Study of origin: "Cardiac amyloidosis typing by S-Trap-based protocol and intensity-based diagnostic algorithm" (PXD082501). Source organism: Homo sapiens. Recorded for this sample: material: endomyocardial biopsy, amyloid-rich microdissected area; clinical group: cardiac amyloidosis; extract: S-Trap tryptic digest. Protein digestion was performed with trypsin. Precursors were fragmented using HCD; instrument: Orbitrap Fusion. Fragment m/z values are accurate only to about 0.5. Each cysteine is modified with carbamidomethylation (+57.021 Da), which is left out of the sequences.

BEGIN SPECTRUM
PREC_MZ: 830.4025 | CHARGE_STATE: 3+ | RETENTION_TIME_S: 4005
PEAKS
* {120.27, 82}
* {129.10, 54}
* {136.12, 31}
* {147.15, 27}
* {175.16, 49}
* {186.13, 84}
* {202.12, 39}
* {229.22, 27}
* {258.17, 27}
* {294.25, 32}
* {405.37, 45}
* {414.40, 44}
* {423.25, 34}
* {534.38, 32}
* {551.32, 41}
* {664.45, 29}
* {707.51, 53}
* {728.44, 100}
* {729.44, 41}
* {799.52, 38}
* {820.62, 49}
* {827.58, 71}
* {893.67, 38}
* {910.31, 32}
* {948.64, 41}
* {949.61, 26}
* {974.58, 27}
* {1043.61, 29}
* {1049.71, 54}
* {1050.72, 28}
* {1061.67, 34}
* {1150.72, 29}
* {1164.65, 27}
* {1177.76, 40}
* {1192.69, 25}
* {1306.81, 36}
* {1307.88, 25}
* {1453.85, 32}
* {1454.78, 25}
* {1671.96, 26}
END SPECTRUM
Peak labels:
120.27: immonium F
129.10: a1 or y1-H2O
147.15: y1
294.25: y2
414.40: b9^2
423.25: y3
551.32: y4
664.45: y5
728.44: b8
729.44: b8 13C
827.58: b9
893.67: y7
974.58: b10
1043.61: b11-H2O
1061.67: b11
1150.72: y9
1164.65: a12
1192.69: b12
Sequence: RAGGANSNVFSMFEQTQIQEFK, firm
Monoisotopic mass: 2488.1805 Da | Precursor error: +2.1 ppm | Matched intensity: 48% | Bonds covered: 12 of 21 | Protein: Myosin regulatory light chain 2, ventricular/cardiac muscle isoform (MYL2, P10916) | Protein positions: 9-30 | Species: Homo sapiens | Residues whose order the peaks leave open: R1-N8, E14-Q15, T16-Q17